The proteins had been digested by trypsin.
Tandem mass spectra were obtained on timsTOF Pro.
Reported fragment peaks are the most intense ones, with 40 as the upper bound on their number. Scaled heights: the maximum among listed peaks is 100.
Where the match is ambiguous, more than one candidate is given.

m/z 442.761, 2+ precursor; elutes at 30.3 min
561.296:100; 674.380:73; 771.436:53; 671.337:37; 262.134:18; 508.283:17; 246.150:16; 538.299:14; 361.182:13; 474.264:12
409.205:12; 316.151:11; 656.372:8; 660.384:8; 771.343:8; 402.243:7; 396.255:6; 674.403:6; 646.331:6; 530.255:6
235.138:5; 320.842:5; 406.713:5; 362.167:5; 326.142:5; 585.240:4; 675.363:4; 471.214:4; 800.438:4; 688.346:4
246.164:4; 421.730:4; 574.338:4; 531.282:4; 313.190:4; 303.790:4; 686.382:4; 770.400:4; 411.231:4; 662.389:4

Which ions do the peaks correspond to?
561.296 y5+, 674.380 y6+, 771.436 y7+, 361.182 y3+, 474.264 y4+, 316.151 SID internal, 656.372 y6-H2O+

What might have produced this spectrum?
LPLSIDAR (confidence 0.99)

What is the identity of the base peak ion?
Peak at m/z 561.296, assigned y5+: the last 5 residues (SIDAR), charge 1+.